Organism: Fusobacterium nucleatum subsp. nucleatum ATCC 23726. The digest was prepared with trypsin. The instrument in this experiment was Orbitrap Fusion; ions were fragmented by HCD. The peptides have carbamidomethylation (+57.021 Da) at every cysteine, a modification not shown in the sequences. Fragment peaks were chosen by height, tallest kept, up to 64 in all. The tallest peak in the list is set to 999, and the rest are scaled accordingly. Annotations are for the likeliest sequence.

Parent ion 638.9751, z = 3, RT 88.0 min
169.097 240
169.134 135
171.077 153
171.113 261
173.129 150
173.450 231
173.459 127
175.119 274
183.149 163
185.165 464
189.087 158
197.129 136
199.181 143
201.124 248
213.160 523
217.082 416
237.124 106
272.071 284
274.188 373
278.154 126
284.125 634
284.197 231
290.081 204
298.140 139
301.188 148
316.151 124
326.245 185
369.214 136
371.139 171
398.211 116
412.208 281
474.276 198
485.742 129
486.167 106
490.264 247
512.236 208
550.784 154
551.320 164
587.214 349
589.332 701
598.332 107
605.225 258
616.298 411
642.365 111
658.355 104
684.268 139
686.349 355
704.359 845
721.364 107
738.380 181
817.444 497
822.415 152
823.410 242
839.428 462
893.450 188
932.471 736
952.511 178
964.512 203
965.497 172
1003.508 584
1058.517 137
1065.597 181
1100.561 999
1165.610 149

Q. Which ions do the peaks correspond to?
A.
  175.119 y1 +R
  274.188 y2 +V
  490.264 y4 +SE
  589.332 y5 +V
  704.359 y6 +D
  817.444 y7 +I
  932.471 y8 +D
  1003.508 y9 +A
  1100.561 y10 +P
  550.784 y10^2
  290.081 b2 +EC
  605.225 b5 +VDT
  237.124 y4-NH3^2
  686.349 y6-H2O
  272.071 b2-H2O
  371.139 b3-H2O
  486.167 b4-H2O
  587.214 b5-H2O
  684.268 b6-H2O
  169.097 internal-PA
  189.087 internal-DT-CO
  217.082 internal-DT
  284.125 internal-PAD
  298.140 internal-VDT-H2O
  316.151 internal-VDT
  512.236 internal-PADID

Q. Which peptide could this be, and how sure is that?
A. ECVDTPIPADIDVSEVR
Estimated probability: 99%
Next best: nothing close